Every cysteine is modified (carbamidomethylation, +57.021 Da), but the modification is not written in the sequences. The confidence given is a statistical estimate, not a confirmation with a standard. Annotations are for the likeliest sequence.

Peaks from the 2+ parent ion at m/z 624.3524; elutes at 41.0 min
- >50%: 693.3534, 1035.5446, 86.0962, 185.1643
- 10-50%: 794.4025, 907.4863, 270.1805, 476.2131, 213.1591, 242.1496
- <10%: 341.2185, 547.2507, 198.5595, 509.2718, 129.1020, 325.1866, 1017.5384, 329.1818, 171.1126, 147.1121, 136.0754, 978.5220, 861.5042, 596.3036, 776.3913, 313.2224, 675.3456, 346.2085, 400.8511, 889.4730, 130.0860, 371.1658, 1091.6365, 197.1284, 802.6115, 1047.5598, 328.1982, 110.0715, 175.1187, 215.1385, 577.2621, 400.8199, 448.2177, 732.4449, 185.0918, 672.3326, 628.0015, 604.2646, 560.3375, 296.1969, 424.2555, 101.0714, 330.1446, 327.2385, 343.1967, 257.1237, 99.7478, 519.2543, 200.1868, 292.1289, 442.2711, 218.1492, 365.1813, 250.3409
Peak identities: 147.1121 [y1] | 218.1492 [y2] | 346.2085 [y3] | 509.2718 [y4] | 596.3036 [y5] | 693.3534 [y6] | 794.4025 [y7] | 907.4863 [y8] | 978.5220 [y9] | 1035.5446 [y10] | 213.1591 [b2] | 270.1805 [b3] | 341.2185 [b4] | 129.1020 [y1-H2O] | 130.0860 [y1-NH3] | 328.1982 [y3-H2O] | 329.1818 [y3-NH3] | 675.3456 [y6-H2O] | 776.3913 [y7-H2O] | 889.4730 [y8-H2O] | 1017.5384 [y10-H2O] | 185.1643 [a2] | 313.2224 [a4] | 171.1126 [int(IG)] | 185.0918 [int(PS)] | 197.1284 [int(LT-H2O)] | 215.1385 [int(LT)] | 242.1496 [int(IGA)] | 292.1289 [int(YQ)] | 343.1967 [int(GALT)] | 476.2131 [int(PSYQ)] | 547.2507 [int(PSYQA)] | 86.0962 [immonium L/I] | 101.0714 [immonium Q] | 136.0754 [immonium Y]
Call: VIGALTPSYQAK
Est. probability: 0.99
Intensity explained: 89% | Neutral mass: 1246.690 Da | Order taken from the database: V1-I2

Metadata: Sample: Schistosoma mansoni. Conditions of this sample: material: esophageal fragment of adult worm; time: adult, 45 days after mouse infection. The sample was digested using trypsin. Data were collected on Q Exactive HF.